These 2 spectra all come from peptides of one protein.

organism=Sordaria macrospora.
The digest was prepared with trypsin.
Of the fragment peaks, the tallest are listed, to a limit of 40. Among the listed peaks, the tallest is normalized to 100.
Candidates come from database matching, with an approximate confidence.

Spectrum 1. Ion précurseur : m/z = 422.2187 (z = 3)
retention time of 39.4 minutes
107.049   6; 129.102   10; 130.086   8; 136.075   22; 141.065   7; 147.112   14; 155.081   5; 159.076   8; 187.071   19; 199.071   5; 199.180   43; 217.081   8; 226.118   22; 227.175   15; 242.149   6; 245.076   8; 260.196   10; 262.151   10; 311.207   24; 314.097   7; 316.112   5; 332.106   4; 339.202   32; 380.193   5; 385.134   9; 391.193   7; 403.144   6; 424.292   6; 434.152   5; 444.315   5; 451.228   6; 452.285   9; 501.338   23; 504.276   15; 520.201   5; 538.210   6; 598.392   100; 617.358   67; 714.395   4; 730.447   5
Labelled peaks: 129.102 y1-H2O | 130.086 y1-NH3 | 136.075 imm Y | 147.112 y1 | 159.076 a2 | 187.071 b2 | 226.118 internal PGA | 242.149 internal GAI | 260.196 y2 | 314.097 internal DES-H2O | 316.112 b3 | 332.106 internal DES | 339.202 internal PGAI | 385.134 b4-H2O | 403.144 b4 | 444.315 y4 | 452.285 internal PGAII | 501.338 y5 | 598.392 y6
Call: ADESYTPGAIIK
Conf.: 99%

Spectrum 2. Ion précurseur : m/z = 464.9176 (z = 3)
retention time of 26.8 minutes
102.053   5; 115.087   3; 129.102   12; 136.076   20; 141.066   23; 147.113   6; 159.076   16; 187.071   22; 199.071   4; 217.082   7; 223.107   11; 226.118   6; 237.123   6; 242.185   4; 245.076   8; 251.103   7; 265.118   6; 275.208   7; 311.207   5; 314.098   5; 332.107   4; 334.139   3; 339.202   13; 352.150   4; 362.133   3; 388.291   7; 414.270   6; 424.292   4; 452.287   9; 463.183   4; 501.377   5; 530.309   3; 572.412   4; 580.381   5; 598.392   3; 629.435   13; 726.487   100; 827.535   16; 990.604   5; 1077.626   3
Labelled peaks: 129.102 y1-H2O | 136.076 imm Y | 147.113 y1 | 159.076 a2 | 187.071 b2 | 199.071 internal ES-H2O | 217.082 internal ES | 223.107 internal SY-CO | 226.118 internal PGA | 237.123 internal YT-CO | 242.185 internal IK | 245.076 internal DE | 251.103 internal SY | 265.118 internal YT | 275.208 y2 | 314.098 internal DES-H2O | 332.107 internal DES | 334.139 internal SYT-H2O | 339.202 internal PGAI | 352.150 internal SYT | 388.291 y3 | 414.270 y8^2 | 452.287 internal PGAII | 501.377 y4 | 530.309 y10-H2O^2 | 572.412 y5 | 580.381 internal PGAIIK | 629.435 y6 | 726.487 y7 | 827.535 y8 | 990.604 y9 | 1077.626 y10
Call: ADESYTPGAIIKK
Conf.: 99%

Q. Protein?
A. Peroxisomal hydratase-dehydrogenase-epimerase (SMACR_09269, A0A8S8ZHD1).

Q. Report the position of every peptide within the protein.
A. ADESYTPGAIIK (260-271), ADESYTPGAIIKK (260-272).

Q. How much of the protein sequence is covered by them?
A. Covered: 13 of 894 residues = 1%.